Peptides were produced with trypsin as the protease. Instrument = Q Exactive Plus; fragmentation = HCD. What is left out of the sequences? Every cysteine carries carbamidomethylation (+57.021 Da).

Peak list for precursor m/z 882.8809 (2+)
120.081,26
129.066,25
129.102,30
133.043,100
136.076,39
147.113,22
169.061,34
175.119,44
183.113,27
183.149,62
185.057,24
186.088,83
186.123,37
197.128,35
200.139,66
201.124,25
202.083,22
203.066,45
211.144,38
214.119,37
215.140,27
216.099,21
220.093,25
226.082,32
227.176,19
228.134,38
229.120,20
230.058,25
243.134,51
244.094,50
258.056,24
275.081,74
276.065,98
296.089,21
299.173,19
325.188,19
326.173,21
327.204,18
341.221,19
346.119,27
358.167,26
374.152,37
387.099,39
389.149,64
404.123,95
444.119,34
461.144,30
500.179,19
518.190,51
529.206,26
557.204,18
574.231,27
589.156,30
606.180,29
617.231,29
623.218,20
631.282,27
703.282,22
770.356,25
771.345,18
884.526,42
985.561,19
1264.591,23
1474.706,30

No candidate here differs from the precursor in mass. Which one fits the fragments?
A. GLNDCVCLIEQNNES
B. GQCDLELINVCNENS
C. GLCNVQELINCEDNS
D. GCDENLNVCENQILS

Candidate B, GQCDLELINVCNENS. The b and y ion matches total 0 for A, 7 for B, 1 for C and 0 for D.

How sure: 99%
Ion assignments: 133.04 imm C(cam) | 186.09 b2 | 203.07 y2-NH3 | 444.12 b4-NH3 | 169.06 b2-NH3 | 461.14 b4 | 606.18 y5-NH3 | 574.23 b5 | 346.12 b3 | 220.09 y2 | 703.28 b6 | 202.08 y2-H2O | 623.22 y5 | 557.20 b5-NH3